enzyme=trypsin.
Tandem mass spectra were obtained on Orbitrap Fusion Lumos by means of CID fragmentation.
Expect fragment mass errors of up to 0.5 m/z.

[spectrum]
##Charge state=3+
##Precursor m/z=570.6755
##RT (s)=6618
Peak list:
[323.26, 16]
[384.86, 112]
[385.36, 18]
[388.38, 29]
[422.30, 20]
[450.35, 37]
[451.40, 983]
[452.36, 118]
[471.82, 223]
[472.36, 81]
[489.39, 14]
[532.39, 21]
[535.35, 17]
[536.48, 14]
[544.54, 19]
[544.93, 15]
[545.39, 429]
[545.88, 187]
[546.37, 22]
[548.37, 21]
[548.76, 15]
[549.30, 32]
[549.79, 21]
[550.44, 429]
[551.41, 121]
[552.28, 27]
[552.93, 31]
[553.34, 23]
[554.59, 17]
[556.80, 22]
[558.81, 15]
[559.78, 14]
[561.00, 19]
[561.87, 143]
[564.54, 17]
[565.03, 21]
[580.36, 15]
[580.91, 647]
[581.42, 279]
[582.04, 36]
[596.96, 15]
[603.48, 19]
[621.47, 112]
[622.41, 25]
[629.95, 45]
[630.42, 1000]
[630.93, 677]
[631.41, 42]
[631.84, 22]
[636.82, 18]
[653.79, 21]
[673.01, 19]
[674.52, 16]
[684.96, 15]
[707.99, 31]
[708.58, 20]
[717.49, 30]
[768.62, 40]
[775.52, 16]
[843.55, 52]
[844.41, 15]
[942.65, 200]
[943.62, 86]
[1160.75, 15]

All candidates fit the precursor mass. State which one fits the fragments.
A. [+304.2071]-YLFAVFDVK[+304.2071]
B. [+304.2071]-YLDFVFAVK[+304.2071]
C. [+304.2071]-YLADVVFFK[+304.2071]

Pick B, [+304.2071]-YLDFVFAVK[+304.2071].

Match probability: 99%
Peak annotations: 451.40 [y1], 550.44 [y2], 621.47 [y3], 768.62 [y4], 384.86 [y4 2+], 581.42 [b2], 843.55 [b4], 422.30 [b4 2+], 942.65 [b5], 471.82 [b5 2+], 545.39 [b6 2+], 580.91 [b7 2+], 630.42 [b8 2+], 532.39 [y2-H2O], 452.36 [y1 13C], 551.41 [y2 13C], 622.41 [y3 13C], 844.41 [b4 13C], 943.62 [b5 13C]